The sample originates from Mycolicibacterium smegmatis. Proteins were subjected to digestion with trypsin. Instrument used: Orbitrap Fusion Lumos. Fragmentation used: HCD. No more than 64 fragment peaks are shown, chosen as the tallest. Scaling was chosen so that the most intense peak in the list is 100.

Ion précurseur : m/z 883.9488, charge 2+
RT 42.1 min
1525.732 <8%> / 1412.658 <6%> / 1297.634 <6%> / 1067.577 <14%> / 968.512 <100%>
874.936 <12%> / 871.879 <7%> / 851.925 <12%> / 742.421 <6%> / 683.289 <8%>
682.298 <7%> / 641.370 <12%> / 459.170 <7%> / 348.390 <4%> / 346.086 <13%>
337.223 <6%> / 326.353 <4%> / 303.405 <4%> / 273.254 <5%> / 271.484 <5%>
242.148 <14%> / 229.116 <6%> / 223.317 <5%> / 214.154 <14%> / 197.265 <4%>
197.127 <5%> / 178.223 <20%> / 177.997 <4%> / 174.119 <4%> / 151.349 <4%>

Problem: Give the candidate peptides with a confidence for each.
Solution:
1. QILDDDVPETPLQQR: confident, 99%

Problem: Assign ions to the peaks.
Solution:
int. VP 197.127
a2 214.154
int. LD 229.116
b2 242.148
b3-H2O 337.223
int. DDD 346.086
int. LDDD 459.170
y5 641.370
b6-H2O 682.298
b6-NH3 683.289
y6 742.421
prec-H2O²⁺ 874.936
y8 968.512
y9 1067.577
y11 1297.634
y12 1412.658
y13 1525.732